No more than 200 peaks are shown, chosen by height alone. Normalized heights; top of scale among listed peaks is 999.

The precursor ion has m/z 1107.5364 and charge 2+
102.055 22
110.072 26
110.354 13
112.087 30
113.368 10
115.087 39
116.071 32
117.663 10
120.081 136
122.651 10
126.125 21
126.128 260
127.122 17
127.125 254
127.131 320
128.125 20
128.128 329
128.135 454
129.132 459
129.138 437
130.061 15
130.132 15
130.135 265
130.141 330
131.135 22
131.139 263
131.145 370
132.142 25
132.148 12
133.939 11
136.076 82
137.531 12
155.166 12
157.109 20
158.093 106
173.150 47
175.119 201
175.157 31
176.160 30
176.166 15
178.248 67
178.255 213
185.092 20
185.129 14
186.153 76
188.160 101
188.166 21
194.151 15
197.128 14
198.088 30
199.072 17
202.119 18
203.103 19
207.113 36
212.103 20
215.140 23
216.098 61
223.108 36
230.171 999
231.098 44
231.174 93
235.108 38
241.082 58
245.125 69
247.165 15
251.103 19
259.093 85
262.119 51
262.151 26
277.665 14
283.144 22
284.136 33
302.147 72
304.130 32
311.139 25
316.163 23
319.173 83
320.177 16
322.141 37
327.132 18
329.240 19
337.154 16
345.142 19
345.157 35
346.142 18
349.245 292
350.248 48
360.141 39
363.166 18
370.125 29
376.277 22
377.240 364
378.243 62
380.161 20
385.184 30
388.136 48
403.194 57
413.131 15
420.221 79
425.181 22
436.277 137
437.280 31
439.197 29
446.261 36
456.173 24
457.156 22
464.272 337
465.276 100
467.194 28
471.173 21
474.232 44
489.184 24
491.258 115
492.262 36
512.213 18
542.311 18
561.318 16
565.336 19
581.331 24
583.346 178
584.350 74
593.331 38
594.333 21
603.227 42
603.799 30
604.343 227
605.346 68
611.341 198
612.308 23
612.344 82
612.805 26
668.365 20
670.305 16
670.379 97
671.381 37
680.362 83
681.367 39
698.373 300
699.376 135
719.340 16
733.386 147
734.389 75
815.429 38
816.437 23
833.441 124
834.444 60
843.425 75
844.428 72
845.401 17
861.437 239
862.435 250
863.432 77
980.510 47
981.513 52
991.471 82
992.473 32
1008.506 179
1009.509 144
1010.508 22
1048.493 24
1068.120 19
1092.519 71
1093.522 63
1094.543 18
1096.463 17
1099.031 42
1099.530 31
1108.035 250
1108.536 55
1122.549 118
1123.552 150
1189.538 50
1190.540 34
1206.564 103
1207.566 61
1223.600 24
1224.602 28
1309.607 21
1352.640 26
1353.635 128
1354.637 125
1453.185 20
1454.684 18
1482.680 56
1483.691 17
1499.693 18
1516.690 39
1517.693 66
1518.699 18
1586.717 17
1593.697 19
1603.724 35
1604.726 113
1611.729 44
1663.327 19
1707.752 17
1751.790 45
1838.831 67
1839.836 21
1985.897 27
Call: [TMT6plex]-FSFSYFNTEEEIATGSR
Reliability: 0.99
Formula: C97[13C]4H145N22[15N]O33
Precursor mass error: +4.6 ppm
Bond coverage: 16 of 16
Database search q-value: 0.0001
From protein: cysteine desulfurase (Dhaf_3910, B8FSD7)
Protein's organism: Desulfitobacterium hafniense
Neutral mass: 2213.058 Da
Stretches of unproven order: none
Assigned peaks:
- 175.119: y1 +R
- 262.151: y2 +S
- 319.173: y3 +G
- 420.221: y4 +T
- 491.258: y5 +A
- 604.343: y6 +I
- 733.386: y7 +E
- 862.435: y8 +E
- 991.471: y9 +E
- 1092.519: y10 +T
- 1206.564: y11 +N
- 1353.635: y12 +F
- 1516.690: y13 +Y
- 1603.724: y14 +S
- 377.240: b1 +[TMT6plex]-F
- 464.272: b2 +S
- 611.341: b3 +F
- 698.373: b4 +S
- 861.437: b5 +Y
- 1008.506: b6 +F
- 1122.549: b7 +N
- 1223.600: b8 +T
- 1352.640: b9 +E
- 157.109: y1-H2O
- 158.093: y1-NH3
- 245.125: y2-NH3
- 302.147: y3-NH3
- 403.194: y4-NH3
- 474.232: y5-NH3
- 845.401: y8-NH3
- 1189.538: y11-NH3
- 446.261: b2-H2O
- 593.331: b3-H2O
- 680.362: b4-H2O
- 843.425: b5-H2O
- 1593.697: b11-NH3
- 349.245: a1
- 436.277: a2
- 583.346: a3
- 670.379: a4
- 833.441: a5
- 980.510: a6
- 1099.031: prec-NH3²⁺
- 185.129: internal-IA
- 198.088: internal-NT-H2O
- 203.103: internal-TE-CO
- 207.113: internal-SF-CO
- 216.098: internal-NT
- 223.108: internal-SY-CO
- 231.098: internal-TE
- 235.108: internal-SF
- 241.082: internal-EE-H2O
- 251.103: internal-SY
- 259.093: internal-EE
- 262.119: internal-FN
- 283.144: internal-YF-CO
- 304.130: internal-SFS-H2O
- 311.139: internal-YF
- 322.141: internal-SFS
- 327.132: internal-NTE-H2O
- 345.142: internal-NTE
- 345.157: internal-FNT-H2O
- 360.141: internal-TEE
- 363.166: internal-FNT
- 370.125: internal-EEE-H2O
- 388.136: internal-EEE
- 425.181: internal-YFN
- 489.184: internal-TEEE
- 512.213: internal-SYFN
- 102.055: imm E
- 112.087: imm R-NH3
- 120.081: imm F
- 136.076: imm Y
- 230.171: whole tag
- 126.125: tag reporter
- 126.128: tag reporter
- 127.122: tag reporter
- 127.125: tag reporter
- 127.131: tag reporter
- 128.125: tag reporter
- 128.128: tag reporter
- 128.135: tag reporter
- 129.132: tag reporter
- 129.138: tag reporter
- 130.132: tag reporter
- 130.135: tag reporter
- 130.141: tag reporter
- 131.135: tag reporter
- 131.139: tag reporter
- 131.145: tag reporter
- 132.142: tag reporter M+1
- 132.148: tag reporter M+1
- 231.174: whole tag M+1
- 320.177: y3 M+1
- 350.248: a1 M+1
- 378.243: b1 M+1
- 437.280: a2 M+1
- 465.276: b2 M+1
- 492.262: y5 M+1
- 584.350: a3 M+1
- 594.333: b3-H2O M+1
- 605.346: y6 M+1
- 612.344: b3 M+1
- 671.381: a4 M+1
- 681.367: b4-H2O M+1
- 699.376: b4 M+1
- 734.389: y7 M+1
- 834.444: a5 M+1
- 844.428: b5-H2O M+1
- 863.432: y8 M+1
- 981.513: a6 M+1
- 992.473: y9 M+1
- 1009.509: b6 M+1
- 1010.508: b6 M+2
- 1093.522: y10 M+1
- 1099.530: prec-NH3²⁺ M+1
- 1123.552: b7 M+1
- 1190.540: y11-NH3 M+1
- 1207.566: y11 M+1
- 1224.602: b8 M+1
- 1354.637: y12 M+1
- 1517.693: y13 M+1
- 1518.699: y13 M+2

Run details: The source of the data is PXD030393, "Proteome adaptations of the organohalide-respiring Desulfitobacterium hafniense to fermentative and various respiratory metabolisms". In terms of species, the sample is from Desulfitobacterium hafniense DCB-2. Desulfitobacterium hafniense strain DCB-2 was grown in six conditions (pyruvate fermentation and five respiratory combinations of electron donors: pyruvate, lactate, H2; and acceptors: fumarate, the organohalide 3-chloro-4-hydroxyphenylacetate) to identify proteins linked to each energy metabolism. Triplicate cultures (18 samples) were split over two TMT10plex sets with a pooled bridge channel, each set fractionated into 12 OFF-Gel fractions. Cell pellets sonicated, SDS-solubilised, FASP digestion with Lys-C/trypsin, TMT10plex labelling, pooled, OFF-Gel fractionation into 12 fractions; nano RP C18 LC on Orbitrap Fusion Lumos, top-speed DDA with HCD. Sample details: strain: DCB-2; material: cells; extract: OFF-Gel peptide fraction; fraction: 01. Cleavage enzyme: trypsin. Instrument and fragmentation method: Orbitrap Fusion Lumos, HCD.